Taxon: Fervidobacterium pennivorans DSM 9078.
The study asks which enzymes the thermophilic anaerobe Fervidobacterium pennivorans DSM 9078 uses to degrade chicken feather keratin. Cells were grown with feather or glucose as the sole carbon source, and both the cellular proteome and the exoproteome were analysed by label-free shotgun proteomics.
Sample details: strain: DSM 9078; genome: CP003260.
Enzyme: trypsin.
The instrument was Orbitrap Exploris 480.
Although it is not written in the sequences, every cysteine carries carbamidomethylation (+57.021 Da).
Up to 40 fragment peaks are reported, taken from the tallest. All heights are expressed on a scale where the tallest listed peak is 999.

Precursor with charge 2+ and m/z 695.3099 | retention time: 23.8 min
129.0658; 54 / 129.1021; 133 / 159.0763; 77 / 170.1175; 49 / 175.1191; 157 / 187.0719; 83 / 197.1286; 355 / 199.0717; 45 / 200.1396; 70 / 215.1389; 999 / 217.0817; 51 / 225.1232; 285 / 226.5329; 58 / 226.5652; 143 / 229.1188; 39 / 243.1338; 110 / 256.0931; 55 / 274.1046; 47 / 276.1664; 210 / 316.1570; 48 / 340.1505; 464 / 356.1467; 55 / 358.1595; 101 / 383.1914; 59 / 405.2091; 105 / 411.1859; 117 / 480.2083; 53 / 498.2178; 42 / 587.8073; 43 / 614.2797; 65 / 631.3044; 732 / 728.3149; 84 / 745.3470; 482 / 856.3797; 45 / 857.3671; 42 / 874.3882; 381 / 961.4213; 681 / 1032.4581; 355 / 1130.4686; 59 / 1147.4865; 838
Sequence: EIDASENPEETR (99%)
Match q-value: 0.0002; Source protein: Acetyl-CoA carboxylase, carboxyltransferase component (Subunits alpha and beta) (Ferpe_1626, H9UDU2); Order not shown by the fragments: E1-I2, P8-E9
Annotation: 175.12 (y1) | 276.17 (y2) | 405.21 (y3) | 631.30 (y5) | 745.35 (y6) | 874.39 (y7) | 961.42 (y8) | 1032.46 (y9) | 1147.49 (y10) | 243.13 (b2) | 358.16 (b3) | 614.28 (y5-NH3) | 728.31 (y6-NH3) | 857.37 (y7-NH3) | 1130.47 (y10-NH3) | 225.12 (b2-H2O) | 340.15 (b3-H2O) | 411.19 (b4-H2O) | 498.22 (b5-H2O) | 215.14 (a2) | 159.08 (int. AS) | 187.07 (int. DA) | 199.07 (int. SE-H2O) | 217.08 (int. SE) | 229.12 (int. ID) | 256.09 (int. DAS-H2O) | 274.10 (int. DAS) | 356.15 (int. PEE)